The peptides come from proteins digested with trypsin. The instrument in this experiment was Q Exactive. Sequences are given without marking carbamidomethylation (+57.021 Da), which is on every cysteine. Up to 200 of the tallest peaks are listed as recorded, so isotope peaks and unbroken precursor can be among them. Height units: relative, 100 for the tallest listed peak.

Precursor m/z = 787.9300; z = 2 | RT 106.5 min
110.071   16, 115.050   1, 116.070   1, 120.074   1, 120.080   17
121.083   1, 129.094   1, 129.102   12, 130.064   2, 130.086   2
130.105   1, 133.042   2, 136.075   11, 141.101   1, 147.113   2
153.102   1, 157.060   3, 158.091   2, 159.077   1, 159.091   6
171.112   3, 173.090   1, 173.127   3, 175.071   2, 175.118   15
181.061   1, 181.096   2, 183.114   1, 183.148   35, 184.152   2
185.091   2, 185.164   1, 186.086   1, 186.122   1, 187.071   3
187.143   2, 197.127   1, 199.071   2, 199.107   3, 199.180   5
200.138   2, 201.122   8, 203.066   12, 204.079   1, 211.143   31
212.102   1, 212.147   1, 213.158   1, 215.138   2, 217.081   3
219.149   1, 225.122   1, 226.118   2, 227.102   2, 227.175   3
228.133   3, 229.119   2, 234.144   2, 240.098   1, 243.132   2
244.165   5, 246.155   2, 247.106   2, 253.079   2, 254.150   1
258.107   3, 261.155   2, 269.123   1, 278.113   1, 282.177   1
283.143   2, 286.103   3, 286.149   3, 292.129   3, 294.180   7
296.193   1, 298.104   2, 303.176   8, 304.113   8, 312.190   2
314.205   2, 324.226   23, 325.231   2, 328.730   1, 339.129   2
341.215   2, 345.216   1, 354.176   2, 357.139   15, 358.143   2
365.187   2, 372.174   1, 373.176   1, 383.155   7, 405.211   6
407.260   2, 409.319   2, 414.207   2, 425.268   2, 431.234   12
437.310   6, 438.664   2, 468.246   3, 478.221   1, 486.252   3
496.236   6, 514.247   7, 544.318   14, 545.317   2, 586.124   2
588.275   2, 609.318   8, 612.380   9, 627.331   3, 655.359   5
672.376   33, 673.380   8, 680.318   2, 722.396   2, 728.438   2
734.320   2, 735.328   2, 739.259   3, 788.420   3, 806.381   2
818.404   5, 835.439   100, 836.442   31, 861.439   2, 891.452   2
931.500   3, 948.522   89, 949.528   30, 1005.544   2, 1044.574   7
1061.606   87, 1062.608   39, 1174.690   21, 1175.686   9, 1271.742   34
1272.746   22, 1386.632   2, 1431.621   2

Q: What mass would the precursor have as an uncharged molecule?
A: First m/z − 1.00728, then × 2: 1573.845 Da.

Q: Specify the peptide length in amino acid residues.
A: Length: 13 residues.

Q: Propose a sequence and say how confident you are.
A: SDTPILLYQLQQR (0.99)

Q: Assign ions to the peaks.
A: 835.439 is y6; 948.522 is y7; 1061.606 is y8; 1062.608 is y8 M+1; 183.148 is PI-CO internal; 1271.742 is y10; 672.376 is y5; 836.442 is y6 M+1; 211.143 is PI internal; 949.528 is y7 M+1; 324.226 is PIL internal; 1272.746 is y10 M+1; 1174.690 is y9; 175.118 is y1; 544.318 is y4; 431.234 is y3; 203.066 is b2; 136.075 is immonium Y; 1175.686 is y9 M+1; 673.380 is y5 M+1; 303.176 is y2; 304.113 is b3; 609.318 is b6-H2O; 514.247 is b5; 1044.574 is y8-NH3; 383.155 is b4-H2O; 294.180 is TPI-H2O internal; 405.211 is LYQ internal; 437.310 is PILL internal; 496.236 is b5-H2O; 199.180 is IL-CO internal; 292.129 is YQ internal; 227.175 is IL internal; 171.112 is TP-CO internal; 627.331 is b6; 217.081 is DT internal; 286.103 is b3-H2O; 486.252 is a5; 199.107 is TP internal; 931.500 is y7-NH3; 286.149 is y2-NH3; 175.071 is a2; 545.317 is y4 M+1; 158.091 is y1-NH3; 184.152 is PI-CO internal M+1; 414.207 is y3-NH3; 199.071 is DT-H2O internal; 181.096 is TP-H2O internal; 325.231 is PIL internal M+1; 312.190 is TPI internal; 212.147 is PI internal M+1

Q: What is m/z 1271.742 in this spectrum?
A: At m/z 1271.742 the ion is y10, which denotes the last 10 residues (PILLYQLQQR), charge 1+.

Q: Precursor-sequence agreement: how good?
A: The theoretical value, m/z 787.9305, yields a relative error of -0.6 ppm.

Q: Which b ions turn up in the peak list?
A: b2, b3, b5 and b6.

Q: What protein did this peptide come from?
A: E1.3.3.6 (MEDL_4434, A0A8S3Q1E4), residues 29 to 41.